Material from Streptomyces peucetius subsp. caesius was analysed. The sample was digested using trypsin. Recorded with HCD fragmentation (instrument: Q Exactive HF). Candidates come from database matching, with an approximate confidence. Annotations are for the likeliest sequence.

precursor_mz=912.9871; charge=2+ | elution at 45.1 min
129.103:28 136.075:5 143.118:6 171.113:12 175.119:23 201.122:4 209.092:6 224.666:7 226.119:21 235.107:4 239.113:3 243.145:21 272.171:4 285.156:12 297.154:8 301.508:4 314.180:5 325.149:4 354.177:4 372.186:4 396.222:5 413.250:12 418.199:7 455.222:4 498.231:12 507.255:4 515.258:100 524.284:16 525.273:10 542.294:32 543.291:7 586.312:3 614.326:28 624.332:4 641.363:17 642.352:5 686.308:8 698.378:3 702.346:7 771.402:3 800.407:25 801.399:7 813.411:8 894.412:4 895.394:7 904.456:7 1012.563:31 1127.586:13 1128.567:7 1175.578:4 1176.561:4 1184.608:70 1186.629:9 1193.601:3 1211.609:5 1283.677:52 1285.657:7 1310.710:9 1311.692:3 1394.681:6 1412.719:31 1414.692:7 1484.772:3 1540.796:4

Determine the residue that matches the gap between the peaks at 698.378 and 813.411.
It works out to 115.033, which fits aspartate (D) (residue mass 115.027).

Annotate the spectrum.
y1+ 175.119
y5+ 515.258
y6+ 614.326
y7+ 800.407
y9+ 1012.563
y10+ 1127.586
y11+ 1184.608
y12+ 1283.677
y13+ 1412.719
b2+ 171.113
b3+ 285.156
b4+ 413.250
b5+ 542.294
b6+ 641.363
b7+ 698.378
b8+ 813.411
b12+ 1310.710
y5-NH3+ 498.231
b4-NH3+ 396.222
b5-H2O+ 524.284
b5-NH3+ 525.273
b6-NH3+ 624.332
a2+ 143.118
internal NK 243.145
internal ANK 314.180
internal NKE-H2O 354.177
internal NKE 372.186

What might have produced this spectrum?
VANKEVGDVLWVPGGER (99%)

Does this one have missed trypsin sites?
The number of missed sites is 1: after K4.